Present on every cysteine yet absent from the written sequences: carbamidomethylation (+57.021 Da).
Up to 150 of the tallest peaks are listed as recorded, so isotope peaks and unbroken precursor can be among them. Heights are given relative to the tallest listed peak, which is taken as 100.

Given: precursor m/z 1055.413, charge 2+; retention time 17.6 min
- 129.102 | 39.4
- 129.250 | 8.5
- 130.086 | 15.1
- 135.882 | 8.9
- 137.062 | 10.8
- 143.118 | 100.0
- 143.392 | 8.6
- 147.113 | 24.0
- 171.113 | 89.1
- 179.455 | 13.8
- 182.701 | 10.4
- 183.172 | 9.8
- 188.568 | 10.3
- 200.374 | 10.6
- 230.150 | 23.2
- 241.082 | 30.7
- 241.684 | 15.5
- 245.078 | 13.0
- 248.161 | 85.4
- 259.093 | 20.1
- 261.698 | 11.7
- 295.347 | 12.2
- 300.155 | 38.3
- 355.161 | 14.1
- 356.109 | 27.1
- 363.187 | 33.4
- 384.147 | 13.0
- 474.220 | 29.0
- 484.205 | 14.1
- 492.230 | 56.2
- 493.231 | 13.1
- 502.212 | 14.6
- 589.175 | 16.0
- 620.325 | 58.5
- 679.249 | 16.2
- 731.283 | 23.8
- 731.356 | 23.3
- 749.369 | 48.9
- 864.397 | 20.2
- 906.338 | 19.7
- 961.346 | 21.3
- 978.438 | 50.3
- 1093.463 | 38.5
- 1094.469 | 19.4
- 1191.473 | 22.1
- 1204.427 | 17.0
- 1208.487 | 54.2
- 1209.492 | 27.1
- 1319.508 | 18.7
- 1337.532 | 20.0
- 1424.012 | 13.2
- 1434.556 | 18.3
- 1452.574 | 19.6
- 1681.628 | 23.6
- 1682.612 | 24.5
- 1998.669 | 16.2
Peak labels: 129.10 y1-H2O | 130.09 y1-NH3 | 143.12 a2 | 147.11 y1 | 171.11 b2 | 230.15 y2-H2O | 241.08 int(EE-H2O) | 245.08 int(ED) | 248.16 y2 | 259.09 int(EE) | 300.16 b3 | 363.19 y3 | 474.22 y4-H2O | 492.23 y4 | 493.23 y4 iso1 | 502.21 int(DEKE) | 620.33 y5 | 731.36 y6-H2O | 749.37 y6 | 864.40 y7 | 978.44 y8 | 1093.46 y9 | 1094.47 y9 iso1 | 1191.47 y10-NH3 | 1208.49 y10 | 1209.49 y10 iso1 | 1337.53 y11 | 1434.56 y12-NH3 | 1681.63 y14
Top candidate: GLEEDDNEDDNDEKEDTK (near certain, 99%)
Modifications: none
Formula: C81H124N22O44
Explained intensity: 72%
Bonds covered: 14 of 17
Order taken from the database: G1-L2, D5-N7

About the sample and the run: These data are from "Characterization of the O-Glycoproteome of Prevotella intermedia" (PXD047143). Material from Prevotella intermedia ATCC 25611 = DSM 20706 was analysed. The sample: strain: ATCC 25611. The digesting enzyme was trypsin. Which instrument? Orbitrap Fusion Lumos.